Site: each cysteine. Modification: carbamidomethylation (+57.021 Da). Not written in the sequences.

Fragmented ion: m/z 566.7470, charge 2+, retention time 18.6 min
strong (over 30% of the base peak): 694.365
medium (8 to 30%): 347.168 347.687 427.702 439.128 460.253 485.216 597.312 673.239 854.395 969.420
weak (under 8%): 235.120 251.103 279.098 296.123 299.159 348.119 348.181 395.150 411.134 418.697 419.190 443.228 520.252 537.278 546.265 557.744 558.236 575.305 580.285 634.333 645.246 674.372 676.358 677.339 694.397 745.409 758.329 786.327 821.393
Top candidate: YDCPHLGDR (confident)
Monoisotopic mass: 1131.4767 Da | Intensity explained: 92%
Peaks accounted for: 347.168 y3 | 460.253 y4 | 597.312 y5 | 299.159 y5^2 | 694.365 y6 | 347.687 y6^2 | 854.395 y7 | 427.702 y7^2 | 969.420 y8 | 485.216 y8^2 | 279.098 b2 | 439.128 b3 | 673.239 b5 | 786.327 b6 | 443.228 y4-17 | 580.285 y5-17 | 676.358 y6-18 | 677.339 y6-17 | 418.697 y7-18^2 | 419.190 y7-17^2 | 251.103 a2 | 411.134 a3 | 645.246 a5 | 758.329 a6 | 557.744 precursor-18^2 | 558.236 precursor-17^2 | 235.120 int. PH | 395.150 int. CPH | 520.252 int. PHLGD

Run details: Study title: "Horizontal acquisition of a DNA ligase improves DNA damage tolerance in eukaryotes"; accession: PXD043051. Sampled organism(s): Adineta vaga. Sample conditions: material: whole animal soluble protein extract. The digesting enzyme was trypsin. Instrument of acquisition: timsTOF Pro.